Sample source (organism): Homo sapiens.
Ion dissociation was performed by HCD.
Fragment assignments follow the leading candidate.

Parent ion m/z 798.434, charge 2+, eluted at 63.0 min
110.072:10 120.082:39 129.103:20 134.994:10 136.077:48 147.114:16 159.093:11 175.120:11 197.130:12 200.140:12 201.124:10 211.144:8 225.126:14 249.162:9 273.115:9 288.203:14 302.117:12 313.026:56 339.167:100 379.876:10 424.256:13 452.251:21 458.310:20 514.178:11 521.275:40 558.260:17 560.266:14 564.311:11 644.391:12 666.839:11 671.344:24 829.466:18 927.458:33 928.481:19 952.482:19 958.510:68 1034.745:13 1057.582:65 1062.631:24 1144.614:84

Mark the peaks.
- imm. W, 159.093
- y1, 175.120
- a2, 197.130
- int LS, 201.124
- b2, 225.126
- y2, 288.203
- b3, 339.167
- a4, 424.256
- b4, 452.251
- y4, 458.310
- b5-H2O, 521.275
- y5, 644.391
- y7, 829.466
- b9, 952.482
- y8, 958.510
- y9, 1057.582
- y10, 1144.614

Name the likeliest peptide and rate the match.
(pyro)-QINLSVENAWGILR
Certainty: confident, 99%
Close rivals: nothing close